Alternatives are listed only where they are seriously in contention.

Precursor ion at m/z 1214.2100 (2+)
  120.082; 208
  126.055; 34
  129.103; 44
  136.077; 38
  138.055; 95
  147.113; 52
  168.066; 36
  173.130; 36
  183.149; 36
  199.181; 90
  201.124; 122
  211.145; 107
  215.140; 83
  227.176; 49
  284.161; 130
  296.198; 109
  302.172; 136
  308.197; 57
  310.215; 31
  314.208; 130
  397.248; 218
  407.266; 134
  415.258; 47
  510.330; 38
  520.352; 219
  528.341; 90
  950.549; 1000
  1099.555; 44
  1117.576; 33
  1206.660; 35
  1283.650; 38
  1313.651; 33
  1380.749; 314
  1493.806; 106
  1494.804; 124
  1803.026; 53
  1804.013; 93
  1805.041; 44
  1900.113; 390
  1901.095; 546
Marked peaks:
120.082	immonium F
129.103	y1-18
147.113	y1
173.130	LS-28 internal
183.149	PL-28 internal
199.181	a2
201.124	LS internal
211.145	PL internal
215.140	LT internal
227.176	b2
284.161	SLT-18 internal
296.198	b3-18
302.172	SLT internal
308.197	PPL internal
310.215	PLV internal
314.208	b3
407.266	PPLV internal
415.258	LSLT internal
510.330	b5-18
520.352	PPLVL internal
528.341	b5
950.549	y17^2
1099.555	y9
1380.749	y12
1803.026	y16
1900.113	y17
Peptide matches:
#1 LLSLTPPLVLPALEEFFTSLVK, probability 80%
#2 LLSTLPPLVLPALEEFFTSLVK, probability 10%
The peaks leave doubt about the order of one residue pair.
Measured neutral mass: 2426.405 Da

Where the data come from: Sample from Homo sapiens. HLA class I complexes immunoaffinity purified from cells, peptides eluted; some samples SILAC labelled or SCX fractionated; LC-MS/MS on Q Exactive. Conditions of this sample: material: cells; extract: HLA class I bound peptides (immunoprecipitation); fraction: SCX fraction 3. Fragment ions were generated by HCD.